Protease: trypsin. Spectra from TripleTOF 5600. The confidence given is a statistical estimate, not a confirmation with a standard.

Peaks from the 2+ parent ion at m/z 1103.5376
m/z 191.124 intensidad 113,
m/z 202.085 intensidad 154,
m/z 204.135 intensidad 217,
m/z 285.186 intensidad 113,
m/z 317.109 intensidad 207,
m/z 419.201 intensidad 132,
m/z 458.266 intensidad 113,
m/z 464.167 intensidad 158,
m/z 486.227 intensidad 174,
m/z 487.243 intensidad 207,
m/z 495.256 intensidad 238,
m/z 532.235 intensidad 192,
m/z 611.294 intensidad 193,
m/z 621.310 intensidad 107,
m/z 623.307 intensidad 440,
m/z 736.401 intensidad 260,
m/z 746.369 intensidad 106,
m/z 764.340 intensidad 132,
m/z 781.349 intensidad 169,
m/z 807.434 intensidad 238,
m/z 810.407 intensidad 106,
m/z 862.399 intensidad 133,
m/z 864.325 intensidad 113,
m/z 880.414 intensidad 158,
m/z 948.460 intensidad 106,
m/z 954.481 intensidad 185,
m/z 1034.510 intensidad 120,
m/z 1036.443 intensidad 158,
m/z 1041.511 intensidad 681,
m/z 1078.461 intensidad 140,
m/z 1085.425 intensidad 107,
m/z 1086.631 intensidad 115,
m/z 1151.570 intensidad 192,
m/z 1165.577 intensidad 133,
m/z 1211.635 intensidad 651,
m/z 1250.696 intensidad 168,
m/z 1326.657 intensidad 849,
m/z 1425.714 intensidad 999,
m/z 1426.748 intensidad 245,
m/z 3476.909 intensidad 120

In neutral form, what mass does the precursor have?
Applying (m/z − 1.00728) × 2 yields 2205.061 Da.

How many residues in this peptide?
Length: 20 residues.

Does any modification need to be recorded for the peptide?
Nope.

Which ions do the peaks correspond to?
y2+	204.135
y4+	495.256
y5+	623.307
y6+	736.401
y7+	807.434
y8+	954.481
y9+	1041.511
y11+	1211.635
y12+	1326.657
y13+	1425.714
b2+	202.085
b3+	317.109
b4+	464.167
b7+	781.349
b8+	880.414
b11+	1165.577
b7-NH3+	764.340
b8-H2O+	862.399

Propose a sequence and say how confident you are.
* NSDFFGLVDGLSFALQYQGK	0.99

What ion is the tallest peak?
The ion y13+ accounts for m/z 1425.714: the last 13 residues (VDGLSFALQYQGK), charge 1+.

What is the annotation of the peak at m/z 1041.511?
The ion y9+ gives the peak at m/z 1041.511; it corresponds to the last 9 residues (SFALQYQGK), charge 1+.